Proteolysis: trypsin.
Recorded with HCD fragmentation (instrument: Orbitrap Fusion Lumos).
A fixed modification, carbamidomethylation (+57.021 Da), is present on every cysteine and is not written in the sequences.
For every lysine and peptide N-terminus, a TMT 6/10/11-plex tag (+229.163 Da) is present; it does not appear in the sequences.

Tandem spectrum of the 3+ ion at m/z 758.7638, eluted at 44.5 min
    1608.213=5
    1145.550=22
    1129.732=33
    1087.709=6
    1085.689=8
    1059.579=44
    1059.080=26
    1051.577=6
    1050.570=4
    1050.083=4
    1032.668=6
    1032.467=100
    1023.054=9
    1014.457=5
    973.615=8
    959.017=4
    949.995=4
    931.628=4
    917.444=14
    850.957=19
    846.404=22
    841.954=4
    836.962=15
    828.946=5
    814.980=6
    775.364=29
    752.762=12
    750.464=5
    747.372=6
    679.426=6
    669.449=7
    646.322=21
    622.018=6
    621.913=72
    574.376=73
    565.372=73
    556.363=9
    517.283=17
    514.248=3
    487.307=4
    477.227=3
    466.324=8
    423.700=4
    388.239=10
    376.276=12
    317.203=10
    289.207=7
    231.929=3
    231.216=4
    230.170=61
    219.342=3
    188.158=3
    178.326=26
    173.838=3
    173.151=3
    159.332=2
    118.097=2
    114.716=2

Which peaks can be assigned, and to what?
  376.276 y1 +K
  574.376 y3 +PT
  931.628 y4 +K
  466.324 y4++
  1032.668 y5 +T
  1129.732 y6 +P
  565.372 y6++
  621.913 y7++ +L
  679.426 y8++ +D
  750.464 y10++ +AA
  814.980 y11++ +E
  317.203 b1 +S
  388.239 b2 +A
  517.283 b3 +E
  646.322 b4 +E
  775.364 b5 +E
  846.404 b6 +A
  917.444 b7 +A
  1032.467 b8 +D
  1145.550 b9 +L
  850.957 b12++ +PTK
  556.363 y3-H2O
  1014.457 b8-H2O
  841.954 b12-H2O++
  289.207 a1
  747.372 a5
  752.762 parent-H2O+++
  669.449 LPTK internal
  230.170 tag ion

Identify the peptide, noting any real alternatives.
1. SAEEEAADLPTKPTK | 0.99